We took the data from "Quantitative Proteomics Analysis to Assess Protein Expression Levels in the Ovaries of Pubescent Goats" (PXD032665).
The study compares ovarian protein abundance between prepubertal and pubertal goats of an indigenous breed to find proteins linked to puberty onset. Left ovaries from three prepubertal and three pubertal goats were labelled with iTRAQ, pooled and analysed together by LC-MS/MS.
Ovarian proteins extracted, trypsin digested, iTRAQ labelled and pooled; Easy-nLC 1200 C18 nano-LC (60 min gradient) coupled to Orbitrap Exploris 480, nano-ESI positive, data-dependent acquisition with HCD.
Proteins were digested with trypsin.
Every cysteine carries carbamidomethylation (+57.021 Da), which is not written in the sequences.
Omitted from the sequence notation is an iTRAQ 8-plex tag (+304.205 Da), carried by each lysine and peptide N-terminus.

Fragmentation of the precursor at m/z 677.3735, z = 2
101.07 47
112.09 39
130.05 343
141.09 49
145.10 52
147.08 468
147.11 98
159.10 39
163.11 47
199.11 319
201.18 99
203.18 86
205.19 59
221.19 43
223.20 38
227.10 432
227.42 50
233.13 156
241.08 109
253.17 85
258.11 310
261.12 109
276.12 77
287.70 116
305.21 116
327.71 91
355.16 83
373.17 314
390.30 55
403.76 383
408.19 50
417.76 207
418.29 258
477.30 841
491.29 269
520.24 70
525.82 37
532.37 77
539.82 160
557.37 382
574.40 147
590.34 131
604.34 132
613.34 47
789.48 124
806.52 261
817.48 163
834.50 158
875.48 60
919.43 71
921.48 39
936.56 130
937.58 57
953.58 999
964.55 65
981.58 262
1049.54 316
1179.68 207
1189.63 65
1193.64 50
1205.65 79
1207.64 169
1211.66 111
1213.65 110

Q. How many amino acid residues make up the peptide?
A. Its length is 8 residues.

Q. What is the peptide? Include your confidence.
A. IRPYFPEQ
Confidence: high

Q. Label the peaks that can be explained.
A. 101.07 (immonium Q); 112.09 (immonium R-17); 130.05 (y_1-17); 147.08 (y_1); 258.11 (y_2-18); 276.12 (y_2); 355.16 (y_3-18); 373.17 (y_3); 390.30 (a_1); 408.19 (PYF internal); 417.76 (b_4^2+); 418.29 (b_1); 491.29 (b_5^2+); 520.24 (y_4); 539.82 (b_6^2+); 557.37 (b_2-17); 574.40 (b_2); 604.34 (b_7^2+); 806.52 (a_4); 817.48 (b_4-17); 834.50 (b_4); 919.43 (y_7-17); 953.58 (a_5); 964.55 (b_5-17); 981.58 (b_5)

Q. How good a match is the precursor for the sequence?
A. Against the calculated m/z of 677.3770, the error is -5.2 ppm.

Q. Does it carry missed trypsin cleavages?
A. No, none.